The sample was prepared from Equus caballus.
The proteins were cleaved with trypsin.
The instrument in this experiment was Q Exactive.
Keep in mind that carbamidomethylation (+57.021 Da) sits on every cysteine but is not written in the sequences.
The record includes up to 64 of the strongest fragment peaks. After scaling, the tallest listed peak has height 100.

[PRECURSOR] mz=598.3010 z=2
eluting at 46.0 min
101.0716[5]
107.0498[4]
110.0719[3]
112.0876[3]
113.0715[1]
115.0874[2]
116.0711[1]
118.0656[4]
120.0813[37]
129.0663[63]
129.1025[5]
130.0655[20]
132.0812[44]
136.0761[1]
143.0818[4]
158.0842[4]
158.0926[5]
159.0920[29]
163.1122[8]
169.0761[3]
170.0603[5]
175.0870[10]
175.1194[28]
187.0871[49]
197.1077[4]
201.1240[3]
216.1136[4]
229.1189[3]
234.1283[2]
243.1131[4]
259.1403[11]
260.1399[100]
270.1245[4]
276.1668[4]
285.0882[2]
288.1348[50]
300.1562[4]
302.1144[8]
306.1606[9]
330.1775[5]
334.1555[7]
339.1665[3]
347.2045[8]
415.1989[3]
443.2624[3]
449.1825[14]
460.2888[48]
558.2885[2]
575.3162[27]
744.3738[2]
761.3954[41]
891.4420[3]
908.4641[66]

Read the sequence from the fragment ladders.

The precursor is at m/z 598.3010, its charge is 2+, and its neutral mass is 1194.587 Da.

y series, read from the C-terminus, beginning at water plus a proton (19.018):
y1 175.1194: +156.1016 = R
y2 276.1668: +101.0474 = T
y3 347.2045: +71.0377 = A
y4 460.2888: +113.0843 = L/I
y5 575.3162: +115.0274 = D
y6 761.3954: +186.0792 = W
y7 908.4641: +147.0687 = F
Gap between the last y ion and the whole peptide (MH+): 287.13 = a gap that may be M + R, or T + W (this step gives no order)

These singly charged ions give only part of the sequence: (287.13 Da)FWDLATR. Each L may be isoleucine.

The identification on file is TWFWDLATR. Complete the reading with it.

- TW: calculated 287.127, observed 287.13
Total: 1194.582 Da calculated, 1194.587 Da from the precursor.

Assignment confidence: near certain, 99%
Peak identities: 175.12 = y1 +R, 276.17 = y2 +T, 347.20 = y3 +A, 460.29 = y4 +L, 575.32 = y5 +D, 761.40 = y6 +W, 908.46 = y7 +F, 288.13 = b2 +TW, 158.09 = y1-NH3, 259.14 = y2-NH3, 330.18 = y3-NH3, 443.26 = y4-NH3, 558.29 = y5-NH3, 744.37 = y6-NH3, 891.44 = y7-NH3, 270.12 = b2-H2O, 260.14 = a2, 201.12 = int. DL-CO, 229.12 = int. DL, 300.16 = int. DLA, 302.11 = int. WD, 306.16 = int. WF-CO, 334.16 = int. WF, 415.20 = int. WDL, 449.18 = int. FWD, 112.09 = Imm-R-NH3, 120.08 = Imm-F, 159.09 = Imm-W